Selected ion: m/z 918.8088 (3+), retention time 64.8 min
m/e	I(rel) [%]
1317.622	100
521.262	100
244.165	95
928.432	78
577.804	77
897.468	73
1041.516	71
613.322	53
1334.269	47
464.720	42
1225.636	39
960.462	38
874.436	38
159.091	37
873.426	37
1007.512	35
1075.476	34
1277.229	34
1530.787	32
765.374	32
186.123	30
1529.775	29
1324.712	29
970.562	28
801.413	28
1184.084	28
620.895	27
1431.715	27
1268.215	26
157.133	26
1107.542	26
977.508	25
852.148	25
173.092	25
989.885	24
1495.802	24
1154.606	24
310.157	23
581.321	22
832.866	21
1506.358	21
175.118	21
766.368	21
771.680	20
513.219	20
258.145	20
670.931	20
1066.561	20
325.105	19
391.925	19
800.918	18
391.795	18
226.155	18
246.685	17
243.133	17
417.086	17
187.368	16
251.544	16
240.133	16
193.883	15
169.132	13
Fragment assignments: 1317.62 y13; 521.26 b8²⁺; 928.43 b7; 577.80 b9²⁺; 897.47 parent-CH4SO³⁺; 1041.52 b8; 613.32 b10²⁺; 464.72 b7²⁺; 1225.64 b10; 960.46 y9; 874.44 y8 M+1; 873.43 y8; 1530.79 y15 M+1; 765.37 b6; 186.12 GK internal; 1529.78 y15; 1324.71 b11; 801.41 y16²⁺ M+1; 1154.61 b9; 258.15 y2-H2O; 1066.56 y21²⁺; 800.92 y16²⁺; 243.13 LE internal
Assignment: [Carbamidomethyl]-M[Oxidation]RYVAAYLLAVLGGKDSPANSDLEK
Certainty: 25%
Observed mass: 2753.405 Da

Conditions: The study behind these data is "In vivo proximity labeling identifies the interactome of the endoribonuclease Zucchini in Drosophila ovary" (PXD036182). The sample analysed here came from Drosophila melanogaster. Conditions of this sample: material: ovary; extract: streptavidin-enriched biotinylated peptides. Enzyme: trypsin. Instrument: Orbitrap Eclipse, HCD.